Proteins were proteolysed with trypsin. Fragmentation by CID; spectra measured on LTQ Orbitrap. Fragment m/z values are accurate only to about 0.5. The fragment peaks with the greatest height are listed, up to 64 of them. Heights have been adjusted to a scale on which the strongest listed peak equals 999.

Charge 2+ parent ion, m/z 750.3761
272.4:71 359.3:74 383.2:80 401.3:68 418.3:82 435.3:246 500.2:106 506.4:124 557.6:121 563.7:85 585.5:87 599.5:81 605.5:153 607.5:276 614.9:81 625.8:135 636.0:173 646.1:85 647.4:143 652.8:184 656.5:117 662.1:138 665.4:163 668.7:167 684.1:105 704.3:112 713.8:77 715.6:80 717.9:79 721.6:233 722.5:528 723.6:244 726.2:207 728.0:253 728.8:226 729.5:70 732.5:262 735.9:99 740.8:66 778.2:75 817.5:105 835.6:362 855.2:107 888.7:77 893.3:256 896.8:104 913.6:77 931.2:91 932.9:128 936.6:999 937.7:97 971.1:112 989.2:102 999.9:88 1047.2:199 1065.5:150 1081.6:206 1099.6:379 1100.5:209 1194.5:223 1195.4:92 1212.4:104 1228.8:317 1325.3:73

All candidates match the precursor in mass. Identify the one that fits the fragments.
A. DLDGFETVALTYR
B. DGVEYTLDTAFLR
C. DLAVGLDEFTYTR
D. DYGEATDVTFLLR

B (DGVEYTLDTAFLR). b and y ions matched in the spectrum: 6 for A, 19 for B, 4 for C and 4 for D.

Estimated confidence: secure, 99%
Marked peaks: {"936.6": "y8", "722.5": "y6", "1099.6": "y9", "835.6": "y7", "1228.8": "y10", "607.5": "y5", "435.3": "y3", "723.6": "y6 isotope", "1194.5": "b11-18", "1100.5": "y9 isotope", "1081.6": "y9-18", "665.4": "b6", "1065.5": "b10", "647.4": "b6-18", "506.4": "y4", "817.5": "y7-18", "937.7": "y8 isotope", "1195.4": "b11-18 isotope", "418.3": "y7^2+ or y3-17", "614.9": "y10^2+", "383.2": "b4-18", "778.2": "b7", "272.4": "b3", "401.3": "b4"}